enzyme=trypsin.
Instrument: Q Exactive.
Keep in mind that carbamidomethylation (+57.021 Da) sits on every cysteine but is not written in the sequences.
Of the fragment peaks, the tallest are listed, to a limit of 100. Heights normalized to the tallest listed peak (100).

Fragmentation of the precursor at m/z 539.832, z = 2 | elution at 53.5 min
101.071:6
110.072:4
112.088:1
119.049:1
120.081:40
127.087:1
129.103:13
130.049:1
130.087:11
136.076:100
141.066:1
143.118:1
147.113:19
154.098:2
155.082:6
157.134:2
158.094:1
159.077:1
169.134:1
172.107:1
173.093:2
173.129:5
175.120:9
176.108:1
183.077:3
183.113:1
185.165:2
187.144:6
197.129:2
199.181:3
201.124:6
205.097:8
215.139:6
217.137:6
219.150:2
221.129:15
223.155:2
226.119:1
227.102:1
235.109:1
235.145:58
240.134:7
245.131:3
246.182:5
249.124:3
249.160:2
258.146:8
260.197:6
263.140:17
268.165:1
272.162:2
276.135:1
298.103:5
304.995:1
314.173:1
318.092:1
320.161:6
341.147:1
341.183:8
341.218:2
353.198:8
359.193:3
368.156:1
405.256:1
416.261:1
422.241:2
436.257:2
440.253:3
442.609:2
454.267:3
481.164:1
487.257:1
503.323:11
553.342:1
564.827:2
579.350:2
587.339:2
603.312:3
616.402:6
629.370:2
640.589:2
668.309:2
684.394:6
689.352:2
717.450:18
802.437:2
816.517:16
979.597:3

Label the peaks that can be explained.
129.103 y1-H2O; 130.087 y1-NH3; 136.076 imm Y; 147.113 y1; 173.129 internal VT-CO; 183.113 internal VT-H2O; 187.144 internal TL-CO; 197.129 internal TL-H2O; 201.124 internal VT; 215.139 internal TL; 235.145 a2; 240.134 internal LGS-H2O; 245.131 b2-H2O; 246.182 y2; 258.146 internal LGS; 263.140 b2; 272.162 internal TLG; 359.193 internal TLGS; 503.323 y5; 616.402 y6; 717.450 y7; 816.517 y8; 979.597 y9

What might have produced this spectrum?
VYVTLGSIVK
Posterior probability: 99%

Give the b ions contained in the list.
b2.